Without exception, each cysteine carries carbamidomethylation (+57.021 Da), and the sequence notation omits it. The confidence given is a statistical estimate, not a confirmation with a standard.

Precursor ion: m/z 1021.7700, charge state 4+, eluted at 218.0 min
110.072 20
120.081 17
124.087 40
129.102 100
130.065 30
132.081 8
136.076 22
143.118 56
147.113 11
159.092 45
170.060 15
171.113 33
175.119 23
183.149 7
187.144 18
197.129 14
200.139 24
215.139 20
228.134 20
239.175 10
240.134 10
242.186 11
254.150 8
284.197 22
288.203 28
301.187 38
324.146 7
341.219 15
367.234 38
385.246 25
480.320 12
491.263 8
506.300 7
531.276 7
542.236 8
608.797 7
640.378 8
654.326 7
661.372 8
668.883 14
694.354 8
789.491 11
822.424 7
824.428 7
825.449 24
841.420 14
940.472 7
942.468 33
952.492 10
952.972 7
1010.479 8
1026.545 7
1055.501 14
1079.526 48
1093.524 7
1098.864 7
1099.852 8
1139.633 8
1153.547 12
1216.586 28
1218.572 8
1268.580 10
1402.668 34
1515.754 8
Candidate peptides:
1. GILTLKYPIEHGIITNWDDMEKIWHHTFYNELR selected as M+1 - 0.65
2. GILTLKYPIEHGIITN(deam)WDDMEKIWHHTFYNELR - 0.25
Annotation for the first candidate:
110.072 immonium H
120.081 immonium F
136.076 immonium Y
143.118 a2
159.092 immonium W
171.113 b2
175.119 y1
187.144 internal LT-CO
197.129 internal LT-H2O
215.139 internal LT
242.186 internal LK
284.197 b3
288.203 y2
324.146 internal WH
367.234 b4-H2O
385.246 b4
480.320 b5-H2O
506.300 internal TLKY
608.797 y9++
694.354 y5
789.491 b7
822.424 y12++
841.420 y6
942.468 y7
1079.526 y8
1098.864 y26+++
1216.586 y9
1402.668 y10
1515.754 y11

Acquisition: The sample analysed here came from Homo sapiens. The sample: material: peripheral blood mononuclear cells; treatment: inflammatory stimulation; extract: cytoplasmic protein fraction; method: Q Exactive, shotgun LC-MS/MS. Peptides were generated by digestion with trypsin. MS2 fragmentation method: HCD.